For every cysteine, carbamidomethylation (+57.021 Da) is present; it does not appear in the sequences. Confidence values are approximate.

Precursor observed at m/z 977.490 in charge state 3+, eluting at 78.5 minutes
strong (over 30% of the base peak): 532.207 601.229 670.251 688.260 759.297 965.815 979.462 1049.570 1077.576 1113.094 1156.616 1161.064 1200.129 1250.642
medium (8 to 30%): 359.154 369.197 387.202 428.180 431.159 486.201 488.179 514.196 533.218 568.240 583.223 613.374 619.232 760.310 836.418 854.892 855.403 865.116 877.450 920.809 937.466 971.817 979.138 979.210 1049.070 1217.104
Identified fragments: y18(2+) at 1049.070; y19(2+) at 1077.576; y20(2+) at 1113.094; y21(2+) at 1156.616; y22(2+) at 1200.129; y23(2+) at 1250.642; b3 at 431.159; b4 at 532.207; b5 at 619.232; b4-H2O at 514.196; b5-H2O at 601.229; b6-H2O at 688.260; b7-H2O at 759.297; p-NH3(3+) at 971.817; int. EQT at 359.154; y18(2+)+i at 1049.570
Proposed peptide: (+42.01)-MEQTSSAGPVQIVSITEDHKFVLDEK
Confidence in the match: 0.60
Measured neutral mass: 2929.448 Da

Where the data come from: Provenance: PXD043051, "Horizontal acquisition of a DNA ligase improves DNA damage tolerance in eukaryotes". Origin (species): Adineta vaga. Digestion: trypsin. MS used: timsTOF Pro.